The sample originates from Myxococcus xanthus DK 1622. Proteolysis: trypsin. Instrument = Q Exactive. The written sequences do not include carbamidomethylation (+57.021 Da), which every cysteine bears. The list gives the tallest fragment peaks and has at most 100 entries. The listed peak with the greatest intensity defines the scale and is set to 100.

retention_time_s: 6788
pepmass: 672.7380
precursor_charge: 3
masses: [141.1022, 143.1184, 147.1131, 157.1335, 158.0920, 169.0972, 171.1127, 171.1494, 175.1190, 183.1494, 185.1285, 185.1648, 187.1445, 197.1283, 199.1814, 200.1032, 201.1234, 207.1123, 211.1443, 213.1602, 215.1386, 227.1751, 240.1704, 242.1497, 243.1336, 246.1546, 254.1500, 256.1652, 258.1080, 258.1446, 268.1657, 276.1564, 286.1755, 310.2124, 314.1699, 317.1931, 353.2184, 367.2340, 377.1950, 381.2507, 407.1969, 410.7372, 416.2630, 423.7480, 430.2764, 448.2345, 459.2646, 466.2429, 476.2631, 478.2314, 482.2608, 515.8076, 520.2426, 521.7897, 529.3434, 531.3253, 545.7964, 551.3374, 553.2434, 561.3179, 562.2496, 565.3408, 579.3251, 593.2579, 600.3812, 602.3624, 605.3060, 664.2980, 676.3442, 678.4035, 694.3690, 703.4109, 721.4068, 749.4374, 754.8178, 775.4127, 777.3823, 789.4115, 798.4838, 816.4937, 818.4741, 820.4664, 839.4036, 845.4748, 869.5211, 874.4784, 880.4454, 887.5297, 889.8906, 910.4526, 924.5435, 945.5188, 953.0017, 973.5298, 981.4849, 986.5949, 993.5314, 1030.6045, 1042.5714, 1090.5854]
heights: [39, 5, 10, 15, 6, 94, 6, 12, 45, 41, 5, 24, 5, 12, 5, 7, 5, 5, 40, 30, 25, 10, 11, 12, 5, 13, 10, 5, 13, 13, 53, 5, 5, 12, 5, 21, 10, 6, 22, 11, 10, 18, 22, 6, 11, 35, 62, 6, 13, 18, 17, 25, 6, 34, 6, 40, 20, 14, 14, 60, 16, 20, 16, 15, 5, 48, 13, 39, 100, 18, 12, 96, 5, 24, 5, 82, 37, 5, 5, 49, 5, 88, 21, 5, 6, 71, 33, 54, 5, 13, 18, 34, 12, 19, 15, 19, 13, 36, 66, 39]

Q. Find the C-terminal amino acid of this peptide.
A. Arginine (R).

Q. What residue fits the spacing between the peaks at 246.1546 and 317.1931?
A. The difference is 71.0385, which corresponds to alanine (A), residue mass 71.0371.

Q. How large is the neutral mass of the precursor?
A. 2015.192 Da = 3 × (m/z − 1.00728).

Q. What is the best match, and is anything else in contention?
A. GLSHALVAAPLVALTATLAAR (99%)

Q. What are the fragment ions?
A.
703.4109: y7
820.4664: b9
459.2646: b10^2+
561.3179: b6-H2O
887.5297: y9
268.1657: int(ALT-H2O)
816.4937: y8
602.3624: y6
175.1190: y1
531.3253: y5
1030.6045: b11
448.2345: b5-H2O
515.8076: b11^2+
749.4374: b8
377.1950: b4-H2O
317.1931: y3
565.3408: b12^2+
986.5949: y10
410.7372: b9^2+
579.3251: b6
258.1446: b3
246.1546: y2
310.2124: int(PLV)
242.1497: int(VAA)
430.2764: y4
381.2507: int(APLV)
353.2184: int(AAPL)
171.1127: b2
158.0920: y1-NH3
466.2429: b5
869.5211: y9-H2O
256.1652: int(LAA)
143.1184: a2
798.4838: y8-H2O
286.1755: int(ALT)
Probably mixed in: VLLQDFTGVPAVVDLAAMR (3+), giving b2 213.1602, y6 676.3442, y7 775.4127, y8 874.4784, y9 945.5188, b9 973.5298, y10 1042.5714